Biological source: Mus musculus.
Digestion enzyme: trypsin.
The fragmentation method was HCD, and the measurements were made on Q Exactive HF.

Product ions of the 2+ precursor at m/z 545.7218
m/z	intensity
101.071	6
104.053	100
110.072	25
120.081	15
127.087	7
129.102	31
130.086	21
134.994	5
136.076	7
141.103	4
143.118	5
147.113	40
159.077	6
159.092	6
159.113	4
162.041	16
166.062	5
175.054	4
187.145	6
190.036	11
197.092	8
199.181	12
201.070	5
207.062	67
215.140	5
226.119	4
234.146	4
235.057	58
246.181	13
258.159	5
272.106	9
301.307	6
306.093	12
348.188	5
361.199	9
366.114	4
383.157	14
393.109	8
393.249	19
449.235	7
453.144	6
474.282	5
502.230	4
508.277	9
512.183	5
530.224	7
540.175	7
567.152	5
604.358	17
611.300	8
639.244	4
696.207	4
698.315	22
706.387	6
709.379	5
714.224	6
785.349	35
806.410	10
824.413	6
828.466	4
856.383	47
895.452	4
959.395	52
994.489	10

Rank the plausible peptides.
MCASSCDFVK
Certainty: 99%

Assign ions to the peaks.
imm M: 104.053
imm F: 120.081
y1-H2O: 129.102
y1-NH3: 130.086
y1: 147.113
internal AS: 159.077
internal CA: 175.054
a2: 207.062
b2: 235.057
y2: 246.181
b3: 306.093
internal CDF: 366.114
internal SSCD: 393.109
y3: 393.249
internal SCDF: 453.144
y4: 508.277
y6: 698.315
y7: 785.349
y8: 856.383
y9: 959.395

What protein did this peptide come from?
Lymphocyte antigen 6H (Ly6h, Q9WUC3), residues 71 to 80.